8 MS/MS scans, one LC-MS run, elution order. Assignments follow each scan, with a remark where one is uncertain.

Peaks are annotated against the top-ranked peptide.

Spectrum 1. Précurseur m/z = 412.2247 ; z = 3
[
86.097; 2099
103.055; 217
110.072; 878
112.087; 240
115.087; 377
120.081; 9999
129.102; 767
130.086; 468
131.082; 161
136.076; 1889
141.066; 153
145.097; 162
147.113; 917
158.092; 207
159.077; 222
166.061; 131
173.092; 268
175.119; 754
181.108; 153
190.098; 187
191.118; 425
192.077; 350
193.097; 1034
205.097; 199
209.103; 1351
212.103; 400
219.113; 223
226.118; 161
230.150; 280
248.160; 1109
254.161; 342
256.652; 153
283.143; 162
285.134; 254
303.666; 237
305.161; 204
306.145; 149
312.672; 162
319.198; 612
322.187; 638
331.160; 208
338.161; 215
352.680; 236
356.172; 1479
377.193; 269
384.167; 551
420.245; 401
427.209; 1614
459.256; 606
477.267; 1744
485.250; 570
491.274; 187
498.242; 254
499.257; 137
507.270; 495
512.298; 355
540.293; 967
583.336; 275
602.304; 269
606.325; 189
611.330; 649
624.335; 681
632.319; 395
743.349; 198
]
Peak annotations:
* 147.113 = y1 +K
* 248.160 = y2 +T
* 319.198 = y3 +A
* 420.245 = y4 +T
* 477.267 = y5 +G
* 624.335 = y6 +F
* 312.672 = y6++
* 209.103 = b2 +AH
* 356.172 = b3 +F
* 427.209 = b4 +A
* 540.293 = b5 +L
* 611.330 = b6 +A
* 129.102 = y1-H2O
* 130.086 = y1-NH3
* 230.150 = y2-H2O
* 459.256 = y5-H2O
* 606.325 = y6-H2O
* 303.666 = y6-H2O++
* 338.161 = b3-H2O
* 485.250 = b10-H2O++
* 181.108 = a2
* 512.298 = a5
* 583.336 = a6
* 131.082 = int GT-CO
* 141.066 = int GT-H2O
* 145.097 = int TA-CO
* 159.077 = int GT
* 173.092 = int TA
* 191.118 = int FA-CO
* 205.097 = int FG
* 219.113 = int FA
* 285.134 = int HF
* 306.145 = int FGT
* 331.160 = int GTAT
* 86.097 = immonium L/I
* 110.072 = immonium H
* 120.081 = immonium F
Sequence: AHFALAFGTATK [near certain, 99%]
Modifications: none | Chemical formula: C58H87N15O15 | Bond coverage: 10 of 11 | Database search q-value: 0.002

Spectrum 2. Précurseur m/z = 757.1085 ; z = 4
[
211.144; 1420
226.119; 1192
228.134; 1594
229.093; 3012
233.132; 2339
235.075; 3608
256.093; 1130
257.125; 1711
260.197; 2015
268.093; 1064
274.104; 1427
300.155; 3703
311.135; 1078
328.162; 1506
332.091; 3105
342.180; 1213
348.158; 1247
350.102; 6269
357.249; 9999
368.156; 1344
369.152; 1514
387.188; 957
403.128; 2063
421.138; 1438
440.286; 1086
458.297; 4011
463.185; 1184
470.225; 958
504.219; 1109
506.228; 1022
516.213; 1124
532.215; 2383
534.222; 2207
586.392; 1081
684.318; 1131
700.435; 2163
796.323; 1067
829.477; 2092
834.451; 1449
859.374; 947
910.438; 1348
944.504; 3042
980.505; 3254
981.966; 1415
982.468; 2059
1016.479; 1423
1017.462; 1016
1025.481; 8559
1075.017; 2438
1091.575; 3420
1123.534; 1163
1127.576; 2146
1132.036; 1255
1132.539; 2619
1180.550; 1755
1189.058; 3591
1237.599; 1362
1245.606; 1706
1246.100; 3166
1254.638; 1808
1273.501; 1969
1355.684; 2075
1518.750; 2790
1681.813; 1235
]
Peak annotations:
* 260.197 = y2 +IK
* 357.249 = y3 +P
* 458.297 = y4 +T
* 586.392 = y5 +K
* 700.435 = y6 +N
* 829.477 = y7 +E
* 944.504 = y8 +D
* 1091.575 = y9 +F
* 1254.638 = y10 +Y
* 1355.684 = y11 +T
* 1518.750 = y12 +Y
* 1681.813 = y13 +Y
* 981.966 = y16++ +GSH
* 1025.481 = y17++ +S
* 1075.017 = y18++ +V
* 1132.036 = y19++ +N
* 1189.058 = y20++ +N
* 1245.606 = y21++ +I
* 300.155 = b3 +LAD
* 387.188 = b4 +S
* 534.222 = b5 +M(+15.99)
* 440.286 = y4-H2O
* 1237.599 = y10-NH3
* 1016.479 = y17-H2O++
* 1123.534 = y19-NH3++
* 1180.550 = y20-NH3++
* 470.225 = b5-CH4SO
* 516.213 = b5-H2O
* 506.228 = a5
* 211.144 = int PI
* 228.134 = int IN
* 229.093 = int NN
* 235.075 = int SM(+15.99)
* 256.093 = int ADS-H2O
* 274.104 = int ADS
* 328.162 = int NNV
* 332.091 = int DSM(+15.99)-H2O
* 342.180 = int INN
* 348.158 = int SM(+15.99)I
* 350.102 = int DSM(+15.99)
* 369.152 = int SGSH
* 421.138 = int ADSM(+15.99)
* 463.185 = int DSM(+15.99)I
* 982.468 = y16++ M+1
* 1132.539 = y19++ M+1
* 1246.100 = y21++ M+1
Sequence: LADSM(+15.99)INNVSGSHYYTYFDENKTPIK at M+2 [very likely, 95%]
Modifications: oxidation on M5 | Chemical formula: C134H199N33O45S | Bond coverage: 20 of 25 | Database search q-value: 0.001

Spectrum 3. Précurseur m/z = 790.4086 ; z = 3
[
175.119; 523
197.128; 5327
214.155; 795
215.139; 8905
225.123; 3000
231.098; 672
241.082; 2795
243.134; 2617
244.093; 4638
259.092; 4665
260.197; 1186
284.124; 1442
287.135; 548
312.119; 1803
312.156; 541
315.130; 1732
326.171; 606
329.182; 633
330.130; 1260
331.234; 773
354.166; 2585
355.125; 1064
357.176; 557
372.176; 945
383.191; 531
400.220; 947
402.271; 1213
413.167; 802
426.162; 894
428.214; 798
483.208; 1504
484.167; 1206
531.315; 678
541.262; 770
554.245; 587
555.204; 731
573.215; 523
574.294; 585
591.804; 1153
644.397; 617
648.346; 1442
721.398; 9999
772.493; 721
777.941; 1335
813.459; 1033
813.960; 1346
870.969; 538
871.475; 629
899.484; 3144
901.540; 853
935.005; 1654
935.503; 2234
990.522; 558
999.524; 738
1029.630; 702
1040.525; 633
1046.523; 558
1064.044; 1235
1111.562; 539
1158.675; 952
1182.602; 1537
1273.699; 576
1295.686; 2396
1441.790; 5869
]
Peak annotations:
* 260.197 = y2 +IK
* 331.234 = y3 +A
* 402.271 = y4 +A
* 531.315 = y5 +E
* 644.397 = y6 +I
* 772.493 = y7 +K
* 901.540 = y8 +E
* 1029.630 = y9 +K
* 1158.675 = y10 +E
* 1273.699 = y11 +D
* 1441.790 = y13 +PA
* 721.398 = y13++
* 777.941 = y14++ +L
* 813.459 = y15++ +A
* 870.969 = y16++ +D
* 899.484 = y17++ +G
* 935.005 = y18++ +A
* 999.524 = y19++ +E
* 1064.044 = y20++ +E
* 243.134 = b2 +Q(+0.98)I
* 372.176 = b3 +E
* 990.522 = y19-H2O++
* 225.123 = b2-H2O
* 354.166 = b3-H2O
* 483.208 = b4-H2O
* 554.245 = b5-H2O
* 215.139 = a2
* 231.098 = int EE-CO
* 241.082 = int EE-H2O
* 244.093 = int AGD
* 259.092 = int EE
* 284.124 = int PAD
* 312.119 = int EEA-H2O
* 315.130 = int AGDA
* 330.130 = int EEA
* 357.176 = int GDAL
* 413.167 = int PADE
* 541.262 = int PADEK
* 813.960 = y15++ M+1
* 871.475 = y16++ M+1
* 935.503 = y18++ M+1
Sequence: Q(+0.98)IEEAGDALPADEKEKIEAAIK [near certain, 99%]
Modifications: deamidation on Q1 | Chemical formula: C102H169N25O39 | Bond coverage: 18 of 21 | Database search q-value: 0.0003

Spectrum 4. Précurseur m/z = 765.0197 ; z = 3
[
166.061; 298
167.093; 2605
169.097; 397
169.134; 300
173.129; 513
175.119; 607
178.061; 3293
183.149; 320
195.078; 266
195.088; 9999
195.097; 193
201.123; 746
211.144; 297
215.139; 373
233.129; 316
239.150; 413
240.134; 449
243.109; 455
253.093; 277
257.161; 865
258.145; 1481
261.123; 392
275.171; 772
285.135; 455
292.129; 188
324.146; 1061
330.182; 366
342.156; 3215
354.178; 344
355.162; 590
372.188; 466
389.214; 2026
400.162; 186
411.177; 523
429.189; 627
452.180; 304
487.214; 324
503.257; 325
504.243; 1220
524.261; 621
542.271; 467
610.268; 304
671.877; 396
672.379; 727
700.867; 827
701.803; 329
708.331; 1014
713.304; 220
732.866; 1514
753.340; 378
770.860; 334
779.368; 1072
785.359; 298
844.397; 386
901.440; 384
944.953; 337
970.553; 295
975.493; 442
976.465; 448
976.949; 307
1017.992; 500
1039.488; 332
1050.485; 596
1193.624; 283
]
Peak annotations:
* 275.171 = y2 +QK
* 389.214 = y3 +N
* 504.243 = y4 +N(+0.98)
* 708.331 = y6 +GF
* 779.368 = y7 +A
* 1039.488 = y9 +M(+15.99)I
* 195.088 = b2 +GH
* 342.156 = b3 +F
* 429.189 = b4 +S
* 542.271 = b5 +L
* 257.161 = y2-H2O
* 258.145 = y2-NH3
* 372.188 = y3-NH3
* 487.214 = y4-NH3
* 975.493 = y9-CH4SO
* 701.803 = y12-NH3++
* 324.146 = b3-H2O
* 411.177 = b4-H2O
* 524.261 = b5-H2O
* 167.093 = a2
* 173.129 = int SL-CO
* 201.123 = int SL
* 243.109 = int NQ
* 253.093 = int DH
* 285.135 = int HF
Sequence: GHFSLFGQDHQM(+15.99)IAGFN(+0.98)NQK [very likely, 95%]
Modifications: oxidation on M12 and deamidation on N17 | Chemical formula: C101H145N29O31S | Bond coverage: 10 of 19

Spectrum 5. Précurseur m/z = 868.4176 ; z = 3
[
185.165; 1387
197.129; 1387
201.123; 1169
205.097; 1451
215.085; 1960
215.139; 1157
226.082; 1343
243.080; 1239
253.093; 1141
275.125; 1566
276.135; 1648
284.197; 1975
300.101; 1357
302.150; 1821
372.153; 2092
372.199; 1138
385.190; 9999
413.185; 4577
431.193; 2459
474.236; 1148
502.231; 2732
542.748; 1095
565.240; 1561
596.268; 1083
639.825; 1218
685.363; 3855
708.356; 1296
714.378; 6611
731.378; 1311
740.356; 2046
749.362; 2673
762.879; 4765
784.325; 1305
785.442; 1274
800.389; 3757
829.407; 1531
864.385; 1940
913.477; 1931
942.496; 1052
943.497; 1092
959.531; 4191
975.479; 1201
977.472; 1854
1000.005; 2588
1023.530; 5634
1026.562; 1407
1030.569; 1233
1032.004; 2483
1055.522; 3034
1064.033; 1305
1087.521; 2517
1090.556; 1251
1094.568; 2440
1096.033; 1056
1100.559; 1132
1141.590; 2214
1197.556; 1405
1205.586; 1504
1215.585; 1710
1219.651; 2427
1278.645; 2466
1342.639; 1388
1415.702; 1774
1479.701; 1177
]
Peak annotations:
* 565.240 = y4
* 749.362 = y6 +AI
* 864.385 = y7 +D
* 977.472 = y8 +I
* 1090.556 = y9 +I
* 1205.586 = y10 +D
* 1342.639 = y11 +H
* 1479.701 = y12 +H
* 740.356 = y12++
* 1032.004 = y17++
* 1096.033 = y18++ +Q
* 243.080 = b2 +C(+39.99)V
* 300.101 = b3 +G
* 413.185 = b4 +I
* 784.325 = b7 +QNE
* 372.199 = y3-CH4SO
* 685.363 = y6-CH4SO
* 800.389 = y7-CH4SO
* 913.477 = y8-CH4SO
* 1026.562 = y9-CH4SO
* 1141.590 = y10-CH4SO
* 1278.645 = y11-CH4SO
* 1415.702 = y12-CH4SO
* 708.356 = y12-CH4SO++
* 1000.005 = y17-CH4SO++
* 1064.033 = y18-CH4SO++
* 1087.521 = y18-NH3++
* 215.085 = a2
* 385.190 = a4
* 372.153 = int QNE
Sequence: C(+39.99)VGIQNEQLVHHDIIDAIENM(+15.99)R [likely, 75%]

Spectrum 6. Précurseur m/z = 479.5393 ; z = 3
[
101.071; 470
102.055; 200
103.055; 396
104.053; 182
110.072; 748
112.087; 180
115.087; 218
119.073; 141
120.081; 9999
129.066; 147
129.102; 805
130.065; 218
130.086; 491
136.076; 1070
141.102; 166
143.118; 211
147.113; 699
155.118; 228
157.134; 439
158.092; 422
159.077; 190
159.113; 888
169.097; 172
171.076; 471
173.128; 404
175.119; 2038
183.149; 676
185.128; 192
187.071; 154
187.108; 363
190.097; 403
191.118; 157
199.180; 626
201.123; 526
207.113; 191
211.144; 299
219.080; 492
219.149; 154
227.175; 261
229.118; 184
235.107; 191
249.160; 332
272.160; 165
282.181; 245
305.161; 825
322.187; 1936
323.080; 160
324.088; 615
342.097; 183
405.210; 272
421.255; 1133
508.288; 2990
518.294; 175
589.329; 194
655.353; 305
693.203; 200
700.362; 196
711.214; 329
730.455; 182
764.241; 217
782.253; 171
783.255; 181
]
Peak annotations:
* 175.119 = y1 +R
* 322.187 = y2 +F
* 421.255 = y3 +V
* 508.288 = y4 +S
* 655.353 = y5 +F
* 201.123 = b2 +LS
* 711.214 = b6
* 782.253 = b7 +A
* 158.092 = y1-NH3
* 305.161 = y2-NH3
* 693.203 = b6-H2O
* 764.241 = b7-H2O
* 173.128 = a2
* 159.077 = int DA-CO
* 159.113 = int SV-CO
* 169.097 = int SV-H2O
* 187.071 = int DA
* 187.108 = int SV
* 207.113 = int FS-CO
* 235.107 = int FS
* 405.210 = int AFSV
* 112.087 = immonium R-NH3
* 120.081 = immonium F
Sequence: LSNLDDAFSVFR, carrying an iron(III) ion in place of three protons (+52.911 Da) at an undetermined site [very likely, 90%]

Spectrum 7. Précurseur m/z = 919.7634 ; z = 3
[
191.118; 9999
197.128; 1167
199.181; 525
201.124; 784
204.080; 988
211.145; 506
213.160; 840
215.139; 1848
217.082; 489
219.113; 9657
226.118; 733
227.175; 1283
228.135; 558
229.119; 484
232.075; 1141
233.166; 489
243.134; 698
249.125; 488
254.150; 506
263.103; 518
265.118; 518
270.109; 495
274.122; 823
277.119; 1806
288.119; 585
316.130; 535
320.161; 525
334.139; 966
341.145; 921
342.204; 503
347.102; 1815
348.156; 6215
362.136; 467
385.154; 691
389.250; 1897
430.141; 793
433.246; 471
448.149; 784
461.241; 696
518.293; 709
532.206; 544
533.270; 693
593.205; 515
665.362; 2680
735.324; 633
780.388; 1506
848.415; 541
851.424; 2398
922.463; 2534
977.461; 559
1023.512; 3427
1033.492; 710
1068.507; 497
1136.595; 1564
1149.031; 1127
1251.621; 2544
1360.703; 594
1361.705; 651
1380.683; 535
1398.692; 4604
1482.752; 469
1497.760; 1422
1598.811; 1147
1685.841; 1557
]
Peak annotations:
* 389.250 = y4
* 518.293 = y5 +E
* 665.362 = y6 +F
* 780.388 = y7 +D
* 851.424 = y8 +A
* 922.463 = y9 +A
* 1023.512 = y10 +T
* 1136.595 = y11 +L
* 1251.621 = y12 +D
* 1398.692 = y13 +F
* 1497.760 = y14 +V
* 1598.811 = y15 +T
* 1685.841 = y16 +S
* 1068.507 = y20++
* 219.113 = b2 +AF
* 348.156 = b3 +E
* 461.241 = b4 +I
* 1380.683 = y13-H2O
* 191.118 = a2
* 320.161 = a3
* 433.246 = a4
* 197.128 = int LT-H2O
* 201.124 = int TV
* 204.080 = int C(+57.02)A-CO
* 215.139 = int LT
* 217.082 = int DT
* 229.119 = int DL
* 232.075 = int C(+57.02)A
* 243.134 = int EI
* 249.125 = int FE-CO
* 263.103 = int FD
* 265.118 = int TY
* 270.109 = int ADT-H2O
* 274.122 = int IC(+57.02)
* 277.119 = int FE
* 288.119 = int ADT
* 334.139 = int ADF
* 347.102 = int C(+57.02)AD
* 448.149 = int C(+57.02)ADT
Sequence: AFEIC(+57.02)ADTYSTVFDLTAADFEGGKK at M+1 [near certain, 99%]
Modifications: carbamidomethylation on C5 | Chemical formula: C123H182N28O42S | Bond coverage: 17 of 24 | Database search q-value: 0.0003

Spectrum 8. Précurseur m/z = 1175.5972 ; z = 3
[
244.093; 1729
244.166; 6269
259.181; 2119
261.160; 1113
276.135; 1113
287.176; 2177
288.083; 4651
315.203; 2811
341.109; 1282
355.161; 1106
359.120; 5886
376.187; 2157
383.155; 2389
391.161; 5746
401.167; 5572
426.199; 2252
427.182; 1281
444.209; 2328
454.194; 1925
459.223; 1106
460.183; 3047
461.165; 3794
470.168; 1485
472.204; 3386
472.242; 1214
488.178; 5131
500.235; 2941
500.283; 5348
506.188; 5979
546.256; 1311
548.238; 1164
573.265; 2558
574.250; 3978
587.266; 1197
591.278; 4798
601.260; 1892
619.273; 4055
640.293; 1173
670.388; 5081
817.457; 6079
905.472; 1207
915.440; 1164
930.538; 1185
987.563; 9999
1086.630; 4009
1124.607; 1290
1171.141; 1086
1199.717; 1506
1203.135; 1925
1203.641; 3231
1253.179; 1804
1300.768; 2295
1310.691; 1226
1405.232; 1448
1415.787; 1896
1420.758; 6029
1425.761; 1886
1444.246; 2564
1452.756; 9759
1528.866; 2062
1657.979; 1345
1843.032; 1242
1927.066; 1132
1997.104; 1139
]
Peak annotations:
* 244.166 = y2 +PK
* 315.203 = y3 +A
* 500.283 = y5 +GQ
* 670.388 = y7 +GI
* 817.457 = y8 +F
* 930.538 = y9 +I
* 987.563 = y10 +G
* 1086.630 = y11 +V
* 1199.717 = y12 +L
* 1300.768 = y13 +T
* 1415.787 = y14 +D
* 1528.866 = y15 +L
* 1843.032 = y18 +ADK
* 1203.135 = y24++
* 1452.756 = y29++
* 276.135 = b3 +FAG
* 391.161 = b4 +D
* 506.188 = b5 +D
* 619.273 = b6 +L
* 1997.104 = y20-CH4SO
* 1171.141 = y24-CH4SO++
* 1420.758 = y29-CH4SO++
* 1444.246 = y29-NH3++
* 488.178 = b5-H2O
* 601.260 = b6-H2O
* 591.278 = a6
* 244.093 = int AGD
* 261.160 = int IF
* 288.083 = int GDD
* 359.120 = int AGDD
* 401.167 = int GDDL
* 472.242 = int DKLD
* 500.235 = int PSTDV
* 587.266 = int PSTDVS
* 1203.641 = y24++ M+1
Sequence: FAGDDLPSTDVSASVAM(+15.99)ADKLDTLVGIFGIGQAPK at M+2 [near certain, 99%]
Modifications: oxidation on M17 | Chemical formula: C155H248N38O53S | Bond coverage: 18 of 34 | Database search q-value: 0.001

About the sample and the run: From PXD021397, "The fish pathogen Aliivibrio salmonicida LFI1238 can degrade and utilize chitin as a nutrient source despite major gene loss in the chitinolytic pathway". Sample source (organism): Aliivibrio salmonicida LFI1238. Recorded for this sample: strain: LFI1238; medium: minimal medium with 1% beta-chitin as sole carbon source; time: mid-exponential phase. Digest: trypsin. Tandem mass spectra were obtained on Q Exactive by means of HCD fragmentation.